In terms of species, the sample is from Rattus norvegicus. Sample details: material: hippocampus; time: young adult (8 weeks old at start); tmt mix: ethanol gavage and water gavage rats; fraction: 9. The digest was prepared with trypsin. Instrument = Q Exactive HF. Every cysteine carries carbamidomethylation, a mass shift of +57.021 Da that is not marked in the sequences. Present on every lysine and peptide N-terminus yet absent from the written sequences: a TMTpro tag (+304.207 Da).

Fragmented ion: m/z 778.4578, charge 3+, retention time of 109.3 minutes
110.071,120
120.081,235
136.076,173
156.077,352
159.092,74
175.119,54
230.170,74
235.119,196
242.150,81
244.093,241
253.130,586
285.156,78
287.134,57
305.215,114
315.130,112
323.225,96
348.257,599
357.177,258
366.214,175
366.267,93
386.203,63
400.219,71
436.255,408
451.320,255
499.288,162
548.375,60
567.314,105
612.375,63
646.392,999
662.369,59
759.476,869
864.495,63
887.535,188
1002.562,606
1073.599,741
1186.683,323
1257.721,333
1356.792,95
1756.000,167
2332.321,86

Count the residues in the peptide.
Peptide length = 19 residues.

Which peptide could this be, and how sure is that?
{"MPIIQDALAVLTNAVIIPH": "firm, 99%"}

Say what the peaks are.
H immonium = 110.071 | y1 = 156.077 | y2-H2O = 235.119 | internal-IQ = 242.150 | internal-QD = 244.093 | y2 = 253.130 | internal-NAV = 285.156 | internal-TNA = 287.134 | intact tag = 305.215 | internal-QDA = 315.130 | internal-IQD = 357.177 | y3 = 366.214 | internal-TNAV = 386.203 | internal-LTNA = 400.219 | b1 = 436.255 | internal-PIIQD = 567.314 | b3 = 646.392 | b4 = 759.476 | y8 = 864.495 | b5 = 887.535 | b6 = 1002.562 | b7 = 1073.599 | b8 = 1186.683 | b9 = 1257.721 | b10 = 1356.792 | b14 = 1756.000

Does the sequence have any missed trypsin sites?
The peptide contains none.

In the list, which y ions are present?
y1, y2, y3 and y8.

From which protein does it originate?
Catenin delta-2 (Ctnnd2, O35116), residues 110 to 128; it is shared, with other genes numbering 1.